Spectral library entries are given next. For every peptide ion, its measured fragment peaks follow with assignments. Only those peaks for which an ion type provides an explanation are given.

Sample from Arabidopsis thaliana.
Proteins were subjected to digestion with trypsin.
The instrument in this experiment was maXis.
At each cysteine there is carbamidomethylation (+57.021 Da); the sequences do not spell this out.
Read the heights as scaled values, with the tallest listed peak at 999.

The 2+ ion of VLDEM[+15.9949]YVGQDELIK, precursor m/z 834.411
1455.65;250 = y12
1340.64;168 = y11
1064.56;590 = y9
901.50;686 = y8
802.43;999 = y7
703.33;134 = b6-CH4SO
617.35;187 = y5
392.11;120 = internal-DEM[+15.9949]
373.28;126 = y3
Confidence in the match: 0.99